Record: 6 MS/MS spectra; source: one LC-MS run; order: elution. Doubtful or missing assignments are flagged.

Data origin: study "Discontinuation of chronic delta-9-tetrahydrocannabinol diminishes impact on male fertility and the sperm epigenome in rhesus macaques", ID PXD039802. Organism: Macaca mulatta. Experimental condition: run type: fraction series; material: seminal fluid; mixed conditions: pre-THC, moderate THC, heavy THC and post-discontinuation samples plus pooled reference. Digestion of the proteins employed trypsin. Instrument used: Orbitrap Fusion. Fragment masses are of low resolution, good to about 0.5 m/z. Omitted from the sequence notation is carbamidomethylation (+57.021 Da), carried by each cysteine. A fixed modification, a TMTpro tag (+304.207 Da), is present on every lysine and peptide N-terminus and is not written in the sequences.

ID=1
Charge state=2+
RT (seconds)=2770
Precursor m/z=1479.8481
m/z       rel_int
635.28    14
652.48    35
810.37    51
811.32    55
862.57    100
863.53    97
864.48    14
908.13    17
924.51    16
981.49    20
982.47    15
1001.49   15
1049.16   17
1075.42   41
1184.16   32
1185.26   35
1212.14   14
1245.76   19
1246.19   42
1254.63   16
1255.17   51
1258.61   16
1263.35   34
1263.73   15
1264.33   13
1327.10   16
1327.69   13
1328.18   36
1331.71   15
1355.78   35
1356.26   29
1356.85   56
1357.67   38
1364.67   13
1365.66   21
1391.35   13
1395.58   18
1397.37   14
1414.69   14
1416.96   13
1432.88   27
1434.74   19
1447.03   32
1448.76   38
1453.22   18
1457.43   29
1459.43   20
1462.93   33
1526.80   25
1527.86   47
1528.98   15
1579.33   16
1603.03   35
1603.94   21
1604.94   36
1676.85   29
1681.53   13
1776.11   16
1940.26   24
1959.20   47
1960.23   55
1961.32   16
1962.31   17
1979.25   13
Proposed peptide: ECTDLKGN(+0.98)KHPINSK
How sure: 70%
Next best: ECTDLKGNKHPINSK at M+1 [20%]
Assignments, assuming the first:
- y5, 862.57
- b4, 810.37
- b8, 1527.86
- y11 2+, 1075.42
- b6, 1355.78
- y3, 652.48
- y14 2+, 1263.35
- y9, 1603.94
- b10 2+, 1049.16

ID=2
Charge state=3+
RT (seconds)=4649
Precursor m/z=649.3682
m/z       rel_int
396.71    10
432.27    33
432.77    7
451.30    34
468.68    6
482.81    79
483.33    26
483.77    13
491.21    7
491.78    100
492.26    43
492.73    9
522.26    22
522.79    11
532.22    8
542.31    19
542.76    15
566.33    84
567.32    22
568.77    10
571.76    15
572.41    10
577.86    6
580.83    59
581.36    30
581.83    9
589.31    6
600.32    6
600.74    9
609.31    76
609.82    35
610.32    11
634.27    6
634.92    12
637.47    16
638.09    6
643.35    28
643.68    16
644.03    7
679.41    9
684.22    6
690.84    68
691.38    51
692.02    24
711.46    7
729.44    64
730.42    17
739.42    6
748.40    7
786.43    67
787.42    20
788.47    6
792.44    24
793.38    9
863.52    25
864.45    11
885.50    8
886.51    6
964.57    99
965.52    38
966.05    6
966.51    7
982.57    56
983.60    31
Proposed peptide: CTLIATPVGYDK
How sure: 99%
Modifications: only the fixed ones
Monoisotopic mass: 1945.0840 Da
Error: -0.6 ppm
Assignments:
- y6 2+, 491.78
- b6, 964.57
- y2 or b2, 566.33
- b6 2+, 482.81
- b9 2+, 609.31
- y10 2+ or b10 2+, 690.84
- y4, 786.43
- y3, 729.44
- b8 2+, 580.83
- y6, 982.57
- b6 isotope, 965.52
- y1, 451.30
- y6 isotope, 983.60
- parent-H2O 3+, 643.35
- b5, 863.52
- b4, 792.44
- b7-H2O 2+, 522.26
- y4 isotope, 787.42
- y7 2+, 542.31
- y3 isotope, 730.42
- b5 isotope, 864.45
- b4 isotope, 793.38
- b3, 679.41
- y5, 885.50
- y3-H2O, 711.46
- b11 2+, 748.40
- b11-H2O 2+, 739.42
- y8 2+, 577.86
- b9-H2O 2+, 600.32

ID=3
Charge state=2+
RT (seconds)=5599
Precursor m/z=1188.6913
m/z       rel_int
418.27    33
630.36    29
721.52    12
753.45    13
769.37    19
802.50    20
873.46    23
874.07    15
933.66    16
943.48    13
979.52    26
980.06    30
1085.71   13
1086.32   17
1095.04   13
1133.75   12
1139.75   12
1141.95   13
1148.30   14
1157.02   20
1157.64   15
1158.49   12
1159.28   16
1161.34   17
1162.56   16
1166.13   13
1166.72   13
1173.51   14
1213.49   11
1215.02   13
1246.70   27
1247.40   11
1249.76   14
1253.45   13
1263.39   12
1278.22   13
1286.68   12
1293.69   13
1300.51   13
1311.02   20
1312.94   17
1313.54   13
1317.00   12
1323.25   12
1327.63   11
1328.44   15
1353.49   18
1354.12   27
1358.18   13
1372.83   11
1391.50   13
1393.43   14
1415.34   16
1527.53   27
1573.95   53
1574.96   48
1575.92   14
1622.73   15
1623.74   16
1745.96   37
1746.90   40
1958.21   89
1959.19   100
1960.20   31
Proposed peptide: LPDATPTELAELVNKR at M+1
How sure: 99%
Modifications: only the fixed ones
Monoisotopic mass: 2374.3717 Da
Assignments:
- y15 isotope, 1959.19
- y15, 1958.21
- y11, 1573.95
- y11 isotope, 1574.96
- y13 isotope, 1746.90
- y13, 1745.96
- b1, 418.27
- b3, 630.36
- y8, 1246.70
- y15 2+, 979.52
- y13 2+, 873.46
- b5 or y4-H2O, 802.50
- y5, 933.66
- y3, 721.52
- y7, 1133.75

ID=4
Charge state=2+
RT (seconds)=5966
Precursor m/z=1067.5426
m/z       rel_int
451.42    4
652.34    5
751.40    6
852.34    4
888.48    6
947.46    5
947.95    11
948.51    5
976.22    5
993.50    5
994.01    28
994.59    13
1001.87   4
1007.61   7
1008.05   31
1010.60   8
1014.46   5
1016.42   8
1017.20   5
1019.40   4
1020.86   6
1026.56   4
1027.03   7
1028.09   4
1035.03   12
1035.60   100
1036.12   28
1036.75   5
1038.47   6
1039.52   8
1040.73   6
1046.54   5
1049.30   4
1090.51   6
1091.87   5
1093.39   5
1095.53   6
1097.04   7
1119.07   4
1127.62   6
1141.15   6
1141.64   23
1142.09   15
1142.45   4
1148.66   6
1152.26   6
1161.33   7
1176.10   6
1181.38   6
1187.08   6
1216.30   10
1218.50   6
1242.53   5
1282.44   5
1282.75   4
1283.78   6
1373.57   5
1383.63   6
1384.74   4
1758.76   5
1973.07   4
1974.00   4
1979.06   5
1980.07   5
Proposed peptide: AFEVTQDFMM(+15.99)YK
How sure: 75%
Next best: AFEVTQDFM(+15.99)MYK [15%]
Assignments, assuming the first:
- y5, 1039.52
- y8, 1383.63
- b4, 751.40
- b7, 1095.53
- b3, 652.34
- b9, 1373.57
- y11, 1758.76
- b8, 1242.53
- y7, 1282.75
- b5, 852.34
- y1, 451.42
- y8 isotope, 1384.74

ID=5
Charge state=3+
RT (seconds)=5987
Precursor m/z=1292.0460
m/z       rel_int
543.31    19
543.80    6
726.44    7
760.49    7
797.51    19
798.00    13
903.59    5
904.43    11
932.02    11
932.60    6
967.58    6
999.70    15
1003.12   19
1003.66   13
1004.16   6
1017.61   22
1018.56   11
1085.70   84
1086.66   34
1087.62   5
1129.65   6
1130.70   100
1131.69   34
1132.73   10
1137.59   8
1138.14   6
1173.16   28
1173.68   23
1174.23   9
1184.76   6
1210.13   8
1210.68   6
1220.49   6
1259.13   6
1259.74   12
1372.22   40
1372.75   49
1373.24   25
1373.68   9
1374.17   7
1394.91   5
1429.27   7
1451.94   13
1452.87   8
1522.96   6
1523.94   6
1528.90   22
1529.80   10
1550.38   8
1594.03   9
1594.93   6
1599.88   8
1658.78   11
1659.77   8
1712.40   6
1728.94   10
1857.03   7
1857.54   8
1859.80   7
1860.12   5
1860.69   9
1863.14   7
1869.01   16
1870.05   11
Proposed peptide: LTAGLGSLIPEGDAGPDAAGPDAAGPLVPGRPQVK at M+1
How sure: 35%
Assignments:
- b9, 1130.70
- y7, 1085.70
- y26 2+, 1372.22
- b9 isotope, 1131.69
- y7 isotope, 1086.66
- y22 2+, 1173.16
- b13, 1528.90
- b8, 1017.61
- y13 2+, 797.51
- y18 2+, 1003.12
- y7 2+, 543.31
- b17, 1869.01
- b8-H2O, 999.70
- y11, 1451.94
- b8 isotope, 1018.56
- b7, 904.43
- y16 2+, 932.02
- b17 isotope, 1870.05
- b13 isotope, 1529.80
- y13, 1594.03
- y11 isotope, 1452.87
- y21 2+, 1137.59
- b14, 1599.88
- y11 2+, 726.44
- y16, 1863.14
- b5, 760.49
- y13 isotope, 1594.93
- y24 2+, 1259.13
- y12 isotope, 1523.94
- y8, 1184.76
- y17 2+, 967.58
- b34 2+, 1712.40
- y12, 1522.96
- y10, 1394.91
- y15 2+, 903.59

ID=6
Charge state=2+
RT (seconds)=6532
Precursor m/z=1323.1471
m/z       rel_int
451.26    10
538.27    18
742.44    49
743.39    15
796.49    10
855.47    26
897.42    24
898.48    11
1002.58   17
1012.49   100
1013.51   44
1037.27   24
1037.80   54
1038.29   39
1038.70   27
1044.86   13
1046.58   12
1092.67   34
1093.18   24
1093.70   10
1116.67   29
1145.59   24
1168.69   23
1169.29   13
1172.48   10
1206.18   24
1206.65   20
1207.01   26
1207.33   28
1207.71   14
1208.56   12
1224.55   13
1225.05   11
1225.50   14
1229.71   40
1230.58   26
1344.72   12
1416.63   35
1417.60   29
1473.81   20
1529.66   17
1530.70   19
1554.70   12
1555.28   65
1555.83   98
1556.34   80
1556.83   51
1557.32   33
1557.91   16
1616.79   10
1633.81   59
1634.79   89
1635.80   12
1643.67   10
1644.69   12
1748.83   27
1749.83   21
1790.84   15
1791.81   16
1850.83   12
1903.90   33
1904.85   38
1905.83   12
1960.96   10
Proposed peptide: LSCMTN(+0.98)CEDINFLGFSK
How sure: 99%
Modifications: deamidation on N6
Monoisotopic mass: 2644.2832 Da
Error: -1.4 ppm
Assignments:
- b6, 1012.49
- y11, 1633.81
- y4, 742.44
- b6 isotope, 1013.51
- y8, 1229.71
- b13 isotope, 1904.85
- b9, 1416.63
- b13, 1903.90
- b9 isotope, 1417.60
- y7, 1116.67
- y12, 1748.83
- y8 isotope, 1230.58
- y5, 855.47
- b5, 897.42
- y12 isotope, 1749.83
- y10, 1473.81
- b10 isotope, 1530.70
- y2, 538.27
- b10, 1529.66
- y6, 1002.58
- b12 isotope, 1791.81
- b12, 1790.84
- y4 isotope, 743.39
- y9, 1344.72
- b11 isotope, 1644.69
- b5 isotope, 898.48
- y11-NH3, 1616.79
- b4, 796.49
- y1, 451.26
- b7, 1172.48
- b14, 1960.96
- b11, 1643.67